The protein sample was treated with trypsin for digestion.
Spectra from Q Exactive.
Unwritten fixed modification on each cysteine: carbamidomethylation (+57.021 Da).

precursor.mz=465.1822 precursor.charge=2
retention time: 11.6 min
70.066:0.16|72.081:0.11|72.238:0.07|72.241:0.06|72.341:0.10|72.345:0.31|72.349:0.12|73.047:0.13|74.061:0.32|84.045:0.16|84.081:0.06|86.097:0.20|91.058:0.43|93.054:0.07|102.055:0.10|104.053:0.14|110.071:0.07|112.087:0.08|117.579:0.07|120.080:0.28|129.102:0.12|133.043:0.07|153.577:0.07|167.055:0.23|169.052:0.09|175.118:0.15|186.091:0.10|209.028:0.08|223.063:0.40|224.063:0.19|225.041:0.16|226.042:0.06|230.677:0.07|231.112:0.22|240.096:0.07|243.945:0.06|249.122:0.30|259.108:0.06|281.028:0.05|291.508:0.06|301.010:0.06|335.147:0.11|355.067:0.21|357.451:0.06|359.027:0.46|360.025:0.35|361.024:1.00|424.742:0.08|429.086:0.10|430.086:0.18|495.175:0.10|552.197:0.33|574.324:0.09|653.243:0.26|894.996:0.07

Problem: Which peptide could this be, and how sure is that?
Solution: EFTGCCR (99%)

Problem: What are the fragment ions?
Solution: Imm-T = 74.061 | Imm-E-H2O = 84.045 | a1+ = 102.055 | Imm-R-NH3 = 112.087 | Imm-F = 120.080 | Imm-C(cam) = 133.043 | y1+ = 175.118 | a2+ = 249.122 | b2-H2O+ = 259.108 | y2+ = 335.147 | y3+ = 495.175 | y4+ = 552.197 | y5+ = 653.243

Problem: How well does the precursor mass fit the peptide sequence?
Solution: The theoretical m/z is 465.1838, which gives an error of -3.5 ppm.

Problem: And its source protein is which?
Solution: Glycosyl transferase family 2 (NITMOv2_3513, A0A0K2GG31), residues 133 to 139.